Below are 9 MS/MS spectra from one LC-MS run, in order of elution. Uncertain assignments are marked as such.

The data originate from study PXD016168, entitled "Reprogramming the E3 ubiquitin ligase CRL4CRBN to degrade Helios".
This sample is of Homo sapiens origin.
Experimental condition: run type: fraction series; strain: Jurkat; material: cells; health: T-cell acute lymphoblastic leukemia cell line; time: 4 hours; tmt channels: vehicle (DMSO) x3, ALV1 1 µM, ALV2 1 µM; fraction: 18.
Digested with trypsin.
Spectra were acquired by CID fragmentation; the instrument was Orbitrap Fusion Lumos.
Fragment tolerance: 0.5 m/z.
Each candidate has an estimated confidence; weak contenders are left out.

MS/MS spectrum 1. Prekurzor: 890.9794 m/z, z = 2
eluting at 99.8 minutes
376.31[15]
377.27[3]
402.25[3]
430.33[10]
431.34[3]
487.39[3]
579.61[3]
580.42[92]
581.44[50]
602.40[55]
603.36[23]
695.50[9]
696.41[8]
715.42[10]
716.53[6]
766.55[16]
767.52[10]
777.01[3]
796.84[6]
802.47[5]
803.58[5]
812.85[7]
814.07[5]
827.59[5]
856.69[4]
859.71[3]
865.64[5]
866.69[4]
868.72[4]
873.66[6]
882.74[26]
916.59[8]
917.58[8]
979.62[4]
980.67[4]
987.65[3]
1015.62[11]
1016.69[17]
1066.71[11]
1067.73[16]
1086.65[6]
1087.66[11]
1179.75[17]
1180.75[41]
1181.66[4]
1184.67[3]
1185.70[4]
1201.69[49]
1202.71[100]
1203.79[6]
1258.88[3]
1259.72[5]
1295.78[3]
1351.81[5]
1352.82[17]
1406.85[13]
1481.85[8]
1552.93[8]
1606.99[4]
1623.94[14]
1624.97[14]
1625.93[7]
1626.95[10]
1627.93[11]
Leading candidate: (tmt)-AEGDISNVAN(deam)GFK(tmt) (confidence 99%)
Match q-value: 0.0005
From protein: Ataxin-10 (ATXN10, Q9UBB4)
Species: Homo sapiens
Fragment ions:
376.31[15] <y1>
377.27[3] <y1 13C>
402.25[3] <a2>
430.33[10] <b2>
431.34[3] <b2 13C>
487.39[3] <b3>
579.61[3] <none>
580.42[92] <y3>
581.44[50] <none>
602.40[55] <b4>
603.36[23] <b4 13C>
695.50[9] <y4>
696.41[8] <none>
715.42[10] <b5>
716.53[6] <none>
766.55[16] <y5>
767.52[10] <y5 13C>
777.01[3] <none>
796.84[6] <none>
802.47[5] <b6>
803.58[5] <none>
812.85[7] <none>
814.07[5] <none>
827.59[5] <none>
856.69[4] <none>
859.71[3] <none>
865.64[5] <y6>
866.69[4] <none>
868.72[4] <none>
873.66[6] <none>
882.74[26] <none>
916.59[8] <b7>
917.58[8] <none>
979.62[4] <y7>
980.67[4] <none>
987.65[3] <a8>
1015.62[11] <b8>
1016.69[17] <none>
1066.71[11] <y8>
1067.73[16] <none>
1086.65[6] <b9>
1087.66[11] <none>
1179.75[17] <y9>
1180.75[41] <none>
1181.66[4] <none>
1184.67[3] <b10-NH3>
1185.70[4] <none>
1201.69[49] <b10>
1202.71[100] <none>
1203.79[6] <none>
1258.88[3] <none>
1259.72[5] <none>
1295.78[3] <none>
1351.81[5] <y11>
1352.82[17] <none>
1406.85[13] <none>
1481.85[8] <none>
1552.93[8] <none>
1606.99[4] <none>
1623.94[14] <none>
1624.97[14] <none>
1625.93[7] <none>
1626.95[10] <none>
1627.93[11] <none>

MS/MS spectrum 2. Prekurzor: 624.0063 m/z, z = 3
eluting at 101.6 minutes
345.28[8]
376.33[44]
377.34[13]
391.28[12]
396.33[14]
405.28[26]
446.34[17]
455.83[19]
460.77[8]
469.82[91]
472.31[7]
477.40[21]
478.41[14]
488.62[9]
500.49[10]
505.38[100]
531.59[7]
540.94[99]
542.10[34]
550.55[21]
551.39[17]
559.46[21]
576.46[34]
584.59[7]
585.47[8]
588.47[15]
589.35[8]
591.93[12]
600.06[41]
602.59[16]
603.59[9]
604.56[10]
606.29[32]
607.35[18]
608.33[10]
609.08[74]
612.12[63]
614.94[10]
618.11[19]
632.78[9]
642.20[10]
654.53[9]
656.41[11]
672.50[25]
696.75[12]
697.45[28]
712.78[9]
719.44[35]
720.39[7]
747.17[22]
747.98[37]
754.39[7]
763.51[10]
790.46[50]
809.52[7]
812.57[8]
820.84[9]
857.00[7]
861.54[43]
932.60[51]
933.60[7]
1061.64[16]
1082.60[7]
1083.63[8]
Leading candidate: (tmt)-LQ(deam)ISHEAAAC(cam)ITGLR (confidence 98%)
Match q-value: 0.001
From protein: ATP-dependent RNA helicase A (DHX9, Q08211)
Species: Homo sapiens
Fragment ions:
345.28[8] <y3>
376.33[44] <none>
377.34[13] <none>
391.28[12] <none>
396.33[14] <none>
405.28[26] <b5²⁺>
446.34[17] <y4>
455.83[19] <none>
460.77[8] <none>
469.82[91] <b6²⁺>
472.31[7] <b2>
477.40[21] <none>
478.41[14] <none>
488.62[9] <none>
500.49[10] <none>
505.38[100] <b7²⁺>
531.59[7] <y10²⁺>
540.94[99] <b8²⁺>
542.10[34] <none>
550.55[21] <none>
551.39[17] <none>
559.46[21] <y5>
576.46[34] <b9²⁺>
584.59[7] <none>
585.47[8] <b3>
588.47[15] <none>
589.35[8] <none>
591.93[12] <none>
600.06[41] <y11²⁺>
602.59[16] <none>
603.59[9] <none>
604.56[10] <none>
606.29[32] <none>
607.35[18] <none>
608.33[10] <none>
609.08[74] <none>
612.12[63] <none>
614.94[10] <none>
618.11[19] <p-H2O³⁺>
632.78[9] <none>
642.20[10] <none>
654.53[9] <b4-H2O>
656.41[11] <b10²⁺>
672.50[25] <b4>
696.75[12] <none>
697.45[28] <none>
712.78[9] <none>
719.44[35] <y6>
720.39[7] <y6 13C>
747.17[22] <none>
747.98[37] <none>
754.39[7] <b12-H2O²⁺>
763.51[10] <b12²⁺>
790.46[50] <y7>
809.52[7] <b5>
812.57[8] <none>
820.84[9] <none>
857.00[7] <none>
861.54[43] <y8>
932.60[51] <y9>
933.60[7] <y9 13C>
1061.64[16] <y10>
1082.60[7] <none>
1083.63[8] <none>

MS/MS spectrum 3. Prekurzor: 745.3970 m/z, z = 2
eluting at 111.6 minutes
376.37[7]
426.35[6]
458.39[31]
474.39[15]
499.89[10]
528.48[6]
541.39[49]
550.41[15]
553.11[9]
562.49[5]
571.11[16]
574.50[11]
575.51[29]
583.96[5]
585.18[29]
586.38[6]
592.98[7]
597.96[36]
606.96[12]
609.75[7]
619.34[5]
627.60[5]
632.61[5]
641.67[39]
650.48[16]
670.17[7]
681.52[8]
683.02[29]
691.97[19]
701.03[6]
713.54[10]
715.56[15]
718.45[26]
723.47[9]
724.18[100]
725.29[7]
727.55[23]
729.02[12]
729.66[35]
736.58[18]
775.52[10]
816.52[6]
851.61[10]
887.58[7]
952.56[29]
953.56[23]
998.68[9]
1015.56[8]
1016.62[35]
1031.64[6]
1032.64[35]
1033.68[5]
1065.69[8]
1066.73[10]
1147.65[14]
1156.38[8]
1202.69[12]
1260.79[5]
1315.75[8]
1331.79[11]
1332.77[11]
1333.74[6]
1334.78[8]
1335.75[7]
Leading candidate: (tmt)-LDQETAQ(deam)WLR (confidence 99%)
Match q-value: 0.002
From protein: Phosphopentomutase (PGM2, Q96G03)
Species: Homo sapiens
Fragment ions:
376.37[7] <none>
426.35[6] <none>
458.39[31] <b2>
474.39[15] <y3>
499.89[10] <none>
528.48[6] <none>
541.39[49] <none>
550.41[15] <none>
553.11[9] <none>
562.49[5] <none>
571.11[16] <none>
574.50[11] <y9²⁺>
575.51[29] <none>
583.96[5] <none>
585.18[29] <none>
586.38[6] <none>
592.98[7] <none>
597.96[36] <none>
606.96[12] <none>
609.75[7] <none>
619.34[5] <none>
627.60[5] <none>
632.61[5] <none>
641.67[39] <none>
650.48[16] <none>
670.17[7] <none>
681.52[8] <none>
683.02[29] <none>
691.97[19] <none>
701.03[6] <none>
713.54[10] <none>
715.56[15] <b4>
718.45[26] <none>
723.47[9] <none>
724.18[100] <none>
725.29[7] <none>
727.55[23] <none>
729.02[12] <none>
729.66[35] <none>
736.58[18] <p-H2O²⁺>
775.52[10] <y6>
816.52[6] <b5>
851.61[10] <none>
887.58[7] <b6>
952.56[29] <none>
953.56[23] <none>
998.68[9] <b7-H2O>
1015.56[8] <y8-NH3>
1016.62[35] <b7>
1031.64[6] <none>
1032.64[35] <y8>
1033.68[5] <y8 13C>
1065.69[8] <none>
1066.73[10] <none>
1147.65[14] <y9>
1156.38[8] <none>
1202.69[12] <b8>
1260.79[5] <none>
1315.75[8] <b9>
1331.79[11] <none>
1332.77[11] <none>
1333.74[6] <none>
1334.78[8] <none>
1335.75[7] <none>

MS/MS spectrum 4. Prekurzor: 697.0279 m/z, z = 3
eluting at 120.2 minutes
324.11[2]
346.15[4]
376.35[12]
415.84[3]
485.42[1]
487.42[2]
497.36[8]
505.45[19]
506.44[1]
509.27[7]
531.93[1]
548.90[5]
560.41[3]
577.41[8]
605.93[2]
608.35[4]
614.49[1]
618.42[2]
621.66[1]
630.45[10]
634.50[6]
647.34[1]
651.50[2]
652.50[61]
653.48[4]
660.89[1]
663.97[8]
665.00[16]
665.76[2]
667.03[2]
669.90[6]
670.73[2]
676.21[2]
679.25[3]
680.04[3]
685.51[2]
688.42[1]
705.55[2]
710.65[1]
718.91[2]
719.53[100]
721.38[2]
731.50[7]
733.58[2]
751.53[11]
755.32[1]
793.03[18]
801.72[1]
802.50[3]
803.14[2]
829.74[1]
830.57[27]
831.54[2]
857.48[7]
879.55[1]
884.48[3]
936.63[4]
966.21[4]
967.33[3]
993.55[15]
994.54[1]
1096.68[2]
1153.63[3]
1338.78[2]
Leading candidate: (tmt)-S(fo)SGEIVYC(cam)GQVFEK(tmt) (confidence 45%); else (tmt)-SS(fo)GEIVYC(cam)GQVFEK(tmt) (confidence 45%)
From protein: Large ribosomal subunit protein eL20 (RPL18A, Q02543)
Species: Homo sapiens
Fragment ions under the best match:
324.11[2] <none>
346.15[4] <none>
376.35[12] <y1>
415.84[3] <none>
485.42[1] <none>
487.42[2] <none>
497.36[8] <b7²⁺>
505.45[19] <y2>
506.44[1] <y2 13C>
509.27[7] <none>
531.93[1] <none>
548.90[5] <y7²⁺>
560.41[3] <none>
577.41[8] <b8²⁺>
605.93[2] <b9²⁺>
608.35[4] <none>
614.49[1] <none>
618.42[2] <b4>
621.66[1] <none>
630.45[10] <y8²⁺>
634.50[6] <y3-H2O>
647.34[1] <none>
651.50[2] <none>
652.50[61] <y3>
653.48[4] <y3 13C>
660.89[1] <none>
663.97[8] <none>
665.00[16] <none>
665.76[2] <none>
667.03[2] <none>
669.90[6] <b10²⁺>
670.73[2] <none>
676.21[2] <none>
679.25[3] <none>
680.04[3] <y9²⁺>
685.51[2] <none>
688.42[1] <none>
705.55[2] <none>
710.65[1] <none>
718.91[2] <none>
719.53[100] <b11²⁺>
721.38[2] <none>
731.50[7] <b5>
733.58[2] <none>
751.53[11] <y4>
755.32[1] <none>
793.03[18] <b12²⁺>
801.72[1] <none>
802.50[3] <a6>
803.14[2] <none>
829.74[1] <none>
830.57[27] <b6>
831.54[2] <b6 13C>
857.48[7] <b13²⁺>
879.55[1] <none>
884.48[3] <none>
936.63[4] <y6>
966.21[4] <none>
967.33[3] <none>
993.55[15] <b7>
994.54[1] <b7 13C>
1096.68[2] <y7>
1153.63[3] <b8>
1338.78[2] <b10>

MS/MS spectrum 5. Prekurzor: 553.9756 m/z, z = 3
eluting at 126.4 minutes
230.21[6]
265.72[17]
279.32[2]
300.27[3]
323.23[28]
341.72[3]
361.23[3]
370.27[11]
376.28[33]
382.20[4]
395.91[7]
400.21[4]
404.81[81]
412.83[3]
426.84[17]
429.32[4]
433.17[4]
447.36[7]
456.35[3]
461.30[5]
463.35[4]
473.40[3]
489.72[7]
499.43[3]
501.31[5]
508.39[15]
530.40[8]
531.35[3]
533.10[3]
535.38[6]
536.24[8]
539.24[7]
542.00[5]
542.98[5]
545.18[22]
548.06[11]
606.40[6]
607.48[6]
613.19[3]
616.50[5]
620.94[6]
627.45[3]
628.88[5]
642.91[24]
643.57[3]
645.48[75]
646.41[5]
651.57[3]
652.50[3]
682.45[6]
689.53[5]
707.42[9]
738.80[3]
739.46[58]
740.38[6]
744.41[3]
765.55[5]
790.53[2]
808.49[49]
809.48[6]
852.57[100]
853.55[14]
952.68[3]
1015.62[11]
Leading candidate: (tmt)-AAYFGIYD(-h2o)TAK(tmt) (confidence 45%); else (tmt)-AAYFGIYDT(-h2o)AK(tmt) (confidence 45%)
From protein: ADP/ATP translocase 2 (SLC25A5, P05141)
Species: Homo sapiens
Fragment ions under the best match:
230.21[6] <none>
265.72[17] <none>
279.32[2] <none>
300.27[3] <none>
323.23[28] <y4²⁺>
341.72[3] <none>
361.23[3] <none>
370.27[11] <b5²⁺>
376.28[33] <y1>
382.20[4] <none>
395.91[7] <none>
400.21[4] <none>
404.81[81] <y5²⁺>
412.83[3] <none>
426.84[17] <b6²⁺>
429.32[4] <y2-H2O>
433.17[4] <none>
447.36[7] <y2>
456.35[3] <none>
461.30[5] <y6²⁺>
463.35[4] <none>
473.40[3] <none>
489.72[7] <none>
499.43[3] <none>
501.31[5] <none>
508.39[15] <b7²⁺>
530.40[8] <y3-H2O>
531.35[3] <none>
533.10[3] <none>
535.38[6] <b3>
536.24[8] <none>
539.24[7] <none>
542.00[5] <none>
542.98[5] <none>
545.18[22] <none>
548.06[11] <none>
606.40[6] <none>
607.48[6] <none>
613.19[3] <none>
616.50[5] <none>
620.94[6] <none>
627.45[3] <y4-H2O>
628.88[5] <none>
642.91[24] <b10²⁺>
643.57[3] <none>
645.48[75] <y4>
646.41[5] <y4 13C>
651.57[3] <none>
652.50[3] <none>
682.45[6] <b4>
689.53[5] <none>
707.42[9] <none>
738.80[3] <none>
739.46[58] <b5>
740.38[6] <b5 13C>
744.41[3] <none>
765.55[5] <none>
790.53[2] <none>
808.49[49] <y5>
809.48[6] <y5 13C>
852.57[100] <b6>
853.55[14] <b6 13C>
952.68[3] <none>
1015.62[11] <b7>

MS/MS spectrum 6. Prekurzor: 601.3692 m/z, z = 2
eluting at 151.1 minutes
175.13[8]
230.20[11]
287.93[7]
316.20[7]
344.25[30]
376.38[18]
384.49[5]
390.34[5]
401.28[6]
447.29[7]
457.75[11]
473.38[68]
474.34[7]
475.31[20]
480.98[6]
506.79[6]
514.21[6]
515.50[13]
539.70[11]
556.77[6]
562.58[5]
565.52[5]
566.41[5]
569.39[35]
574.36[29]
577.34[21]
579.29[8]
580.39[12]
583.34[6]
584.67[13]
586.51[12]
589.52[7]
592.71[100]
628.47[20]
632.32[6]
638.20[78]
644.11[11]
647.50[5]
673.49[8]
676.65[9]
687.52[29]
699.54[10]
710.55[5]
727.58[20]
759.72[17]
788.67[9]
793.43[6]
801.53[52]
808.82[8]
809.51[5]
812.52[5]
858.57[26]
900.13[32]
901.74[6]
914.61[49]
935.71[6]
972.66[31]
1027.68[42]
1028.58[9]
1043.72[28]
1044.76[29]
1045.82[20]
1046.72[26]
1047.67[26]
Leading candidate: (tmt)-NMVLNLLR (confidence 99%)
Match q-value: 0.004
From protein: Exosome RNA helicase MTR4 (MTREX, P42285)
Species: Homo sapiens
Fragment ions:
175.13[8] <y1>
230.20[11] <none>
287.93[7] <none>
316.20[7] <a1>
344.25[30] <b1>
376.38[18] <none>
384.49[5] <none>
390.34[5] <none>
401.28[6] <y3>
447.29[7] <a2>
457.75[11] <none>
473.38[68] <none>
474.34[7] <none>
475.31[20] <b2>
480.98[6] <none>
506.79[6] <none>
514.21[6] <none>
515.50[13] <y4>
539.70[11] <none>
556.77[6] <none>
562.58[5] <none>
565.52[5] <none>
566.41[5] <none>
569.39[35] <none>
574.36[29] <b3>
577.34[21] <none>
579.29[8] <none>
580.39[12] <none>
583.34[6] <none>
584.67[13] <none>
586.51[12] <none>
589.52[7] <none>
592.71[100] <p-H2O²⁺>
628.47[20] <y5>
632.32[6] <none>
638.20[78] <none>
644.11[11] <none>
647.50[5] <none>
673.49[8] <none>
676.65[9] <none>
687.52[29] <b4>
699.54[10] <none>
710.55[5] <y6-NH3>
727.58[20] <y6>
759.72[17] <none>
788.67[9] <none>
793.43[6] <none>
801.53[52] <b5>
808.82[8] <none>
809.51[5] <none>
812.52[5] <none>
858.57[26] <y7>
900.13[32] <none>
901.74[6] <none>
914.61[49] <b6>
935.71[6] <none>
972.66[31] <none>
1027.68[42] <b7>
1028.58[9] <b7 13C>
1043.72[28] <none>
1044.76[29] <none>
1045.82[20] <none>
1046.72[26] <none>
1047.67[26] <none>

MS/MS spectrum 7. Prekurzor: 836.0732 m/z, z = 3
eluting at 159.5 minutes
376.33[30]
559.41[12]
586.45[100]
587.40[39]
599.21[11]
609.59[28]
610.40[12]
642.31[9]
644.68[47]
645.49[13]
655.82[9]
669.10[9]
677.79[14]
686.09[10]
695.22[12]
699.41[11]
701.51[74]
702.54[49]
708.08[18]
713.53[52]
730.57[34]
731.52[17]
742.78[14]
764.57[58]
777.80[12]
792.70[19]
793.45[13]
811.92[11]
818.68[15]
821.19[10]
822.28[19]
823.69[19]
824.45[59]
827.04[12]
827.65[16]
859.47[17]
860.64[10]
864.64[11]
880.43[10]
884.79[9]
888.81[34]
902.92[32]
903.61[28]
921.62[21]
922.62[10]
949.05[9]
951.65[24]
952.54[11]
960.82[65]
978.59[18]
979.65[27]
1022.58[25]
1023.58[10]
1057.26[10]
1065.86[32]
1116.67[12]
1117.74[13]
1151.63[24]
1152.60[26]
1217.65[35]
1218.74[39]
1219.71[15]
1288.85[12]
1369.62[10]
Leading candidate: no reliable match

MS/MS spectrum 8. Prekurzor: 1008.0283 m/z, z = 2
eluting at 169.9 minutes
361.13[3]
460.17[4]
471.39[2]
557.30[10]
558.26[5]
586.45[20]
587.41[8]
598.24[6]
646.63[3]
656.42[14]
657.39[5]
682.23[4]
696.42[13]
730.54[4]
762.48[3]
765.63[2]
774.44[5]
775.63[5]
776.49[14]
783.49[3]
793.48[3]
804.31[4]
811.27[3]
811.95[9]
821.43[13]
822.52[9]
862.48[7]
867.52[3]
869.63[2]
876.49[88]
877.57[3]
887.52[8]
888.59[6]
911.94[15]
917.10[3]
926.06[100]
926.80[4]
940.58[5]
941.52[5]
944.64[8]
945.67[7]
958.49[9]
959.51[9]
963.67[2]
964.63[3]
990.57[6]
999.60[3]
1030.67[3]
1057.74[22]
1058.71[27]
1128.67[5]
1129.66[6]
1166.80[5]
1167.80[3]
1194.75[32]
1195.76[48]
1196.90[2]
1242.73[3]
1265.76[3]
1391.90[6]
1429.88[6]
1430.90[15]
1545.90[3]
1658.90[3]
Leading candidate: (tmt)-QLDSTIGIHPVC(cam)AEVF (confidence 99%)
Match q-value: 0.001
From protein: Thioredoxin reductase 1, cytoplasmic (TXNRD1, Q16881)
Species: Homo sapiens
Fragment ions:
361.13[3] <none>
460.17[4] <none>
471.39[2] <b2>
557.30[10] <none>
558.26[5] <none>
586.45[20] <b3>
587.41[8] <b3 13C>
598.24[6] <none>
646.63[3] <none>
656.42[14] <b4-NH3>
657.39[5] <b4-NH3 13C>
682.23[4] <none>
696.42[13] <none>
730.54[4] <none>
762.48[3] <none>
765.63[2] <none>
774.44[5] <b5>
775.63[5] <none>
776.49[14] <none>
783.49[3] <none>
793.48[3] <none>
804.31[4] <none>
811.27[3] <none>
811.95[9] <none>
821.43[13] <y7>
822.52[9] <none>
862.48[7] <none>
867.52[3] <none>
869.63[2] <b6-H2O>
876.49[88] <none>
877.57[3] <none>
887.52[8] <b6>
888.59[6] <none>
911.94[15] <none>
917.10[3] <none>
926.06[100] <none>
926.80[4] <none>
940.58[5] <y8-H2O>
941.52[5] <none>
944.64[8] <b7>
945.67[7] <none>
958.49[9] <y8>
959.51[9] <none>
963.67[2] <none>
964.63[3] <none>
990.57[6] <none>
999.60[3] <none>
1030.67[3] <none>
1057.74[22] <b8>
1058.71[27] <none>
1128.67[5] <y10>
1129.66[6] <none>
1166.80[5] <a9>
1167.80[3] <none>
1194.75[32] <b9>
1195.76[48] <none>
1196.90[2] <none>
1242.73[3] <none>
1265.76[3] <none>
1391.90[6] <none>
1429.88[6] <y13>
1430.90[15] <none>
1545.90[3] <none>
1658.90[3] <none>

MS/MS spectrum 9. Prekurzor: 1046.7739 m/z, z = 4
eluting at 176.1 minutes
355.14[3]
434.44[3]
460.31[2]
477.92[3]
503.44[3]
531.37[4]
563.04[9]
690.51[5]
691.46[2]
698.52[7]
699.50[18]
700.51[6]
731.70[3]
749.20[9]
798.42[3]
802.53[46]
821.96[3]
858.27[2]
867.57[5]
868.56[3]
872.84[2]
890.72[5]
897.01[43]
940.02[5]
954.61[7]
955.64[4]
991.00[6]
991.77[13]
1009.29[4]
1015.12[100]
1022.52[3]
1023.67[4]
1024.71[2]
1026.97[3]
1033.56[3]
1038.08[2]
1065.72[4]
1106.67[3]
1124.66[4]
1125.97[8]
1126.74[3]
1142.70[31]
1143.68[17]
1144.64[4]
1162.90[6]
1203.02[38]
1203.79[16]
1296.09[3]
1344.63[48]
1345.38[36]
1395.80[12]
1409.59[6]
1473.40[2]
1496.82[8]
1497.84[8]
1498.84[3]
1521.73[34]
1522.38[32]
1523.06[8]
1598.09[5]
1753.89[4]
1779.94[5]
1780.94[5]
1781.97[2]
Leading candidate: unknown